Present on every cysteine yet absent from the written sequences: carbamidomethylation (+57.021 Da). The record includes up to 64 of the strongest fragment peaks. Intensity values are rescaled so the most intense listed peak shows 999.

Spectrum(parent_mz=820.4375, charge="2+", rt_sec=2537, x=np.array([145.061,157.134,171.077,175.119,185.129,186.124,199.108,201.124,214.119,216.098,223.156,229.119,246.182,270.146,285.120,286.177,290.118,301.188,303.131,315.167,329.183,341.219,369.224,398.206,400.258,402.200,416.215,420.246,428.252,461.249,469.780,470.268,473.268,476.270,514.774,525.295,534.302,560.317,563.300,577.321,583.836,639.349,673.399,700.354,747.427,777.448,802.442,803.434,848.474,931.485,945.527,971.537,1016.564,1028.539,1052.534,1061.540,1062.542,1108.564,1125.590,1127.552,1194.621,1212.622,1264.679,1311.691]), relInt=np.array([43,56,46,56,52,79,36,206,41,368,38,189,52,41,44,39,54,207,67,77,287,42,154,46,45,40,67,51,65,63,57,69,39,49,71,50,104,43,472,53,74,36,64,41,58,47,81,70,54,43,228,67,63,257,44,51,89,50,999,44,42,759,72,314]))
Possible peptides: {"SGAIVSPPEELVAAGSR": "99%"}
PTMs: none | Error: +1.7 ppm | Explained intensity: 63% | Bonds covered: 12 of 16 | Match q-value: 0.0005 | Measured neutral mass: 1638.860 Da | Order not shown by the fragments: S1-G2, A13-S16
Marked peaks: 175.119 y1; 461.249 y5; 560.317 y6; 673.399 y7; 802.442 y8; 931.485 y9; 1028.539 y10; 514.774 y10++; 1125.590 y11; 563.300 y11++; 1212.622 y12; 1311.691 y13; 145.061 b2; 216.098 b3; 329.183 b4; 428.252 b5; 1108.564 y11-NH3; 1194.621 y12-H2O; 1062.542 b11-H2O; 301.188 a4; 400.258 a5; 157.134 internal AI-CO; 185.129 internal AI; 341.219 internal GAIV

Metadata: Derived from Arabidopsis thaliana. Recorded for this sample: material: whole seedlings; time: 11 days old. Proteins were proteolysed with trypsin. Recorded with HCD fragmentation (instrument: Orbitrap Fusion Lumos).